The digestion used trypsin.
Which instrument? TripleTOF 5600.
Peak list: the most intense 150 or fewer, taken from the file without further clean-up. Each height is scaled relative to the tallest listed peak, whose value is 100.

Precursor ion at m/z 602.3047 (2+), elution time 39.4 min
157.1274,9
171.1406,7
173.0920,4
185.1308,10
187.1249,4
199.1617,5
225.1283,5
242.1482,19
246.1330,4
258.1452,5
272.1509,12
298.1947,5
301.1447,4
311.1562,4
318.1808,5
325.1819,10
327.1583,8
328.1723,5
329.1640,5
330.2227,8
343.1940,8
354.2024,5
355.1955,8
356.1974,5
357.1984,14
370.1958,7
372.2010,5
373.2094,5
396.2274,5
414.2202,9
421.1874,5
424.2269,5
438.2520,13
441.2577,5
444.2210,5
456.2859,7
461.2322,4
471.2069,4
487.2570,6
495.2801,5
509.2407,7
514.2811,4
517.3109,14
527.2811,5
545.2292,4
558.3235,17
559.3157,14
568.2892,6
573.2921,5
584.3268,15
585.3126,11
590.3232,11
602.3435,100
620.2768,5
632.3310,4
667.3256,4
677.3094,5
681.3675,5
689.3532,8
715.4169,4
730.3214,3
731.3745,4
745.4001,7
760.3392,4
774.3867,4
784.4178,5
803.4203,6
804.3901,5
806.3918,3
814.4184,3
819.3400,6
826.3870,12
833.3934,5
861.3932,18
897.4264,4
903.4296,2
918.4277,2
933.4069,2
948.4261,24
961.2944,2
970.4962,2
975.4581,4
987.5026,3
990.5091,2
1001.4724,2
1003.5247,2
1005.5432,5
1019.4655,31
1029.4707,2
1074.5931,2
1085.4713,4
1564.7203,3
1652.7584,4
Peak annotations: 185.1308 -> b2; 325.1819 -> b4-H2O; 343.1940 -> b4; 517.3109 -> y4; 632.3310 -> y5; 689.3532 -> y6; 804.3901 -> y7; 861.3932 -> y8; 948.4261 -> y9; 1001.4724 -> y10-H2O; 1019.4655 -> y10; 1029.4707 -> b11
Best candidate: AIASGDGDLTQR
P(correct): 99%
Molecular formula: C48H82N16O20
Monoisotopic mass: 1202.5891 Da
Error: +4.7 ppm
Share of listed intensity explained: 19%
Backbone bonds with an ion: 8 of 11
Neutral mass: 1202.595 Da
Stretches of unproven order: A1-I2, L9-Q11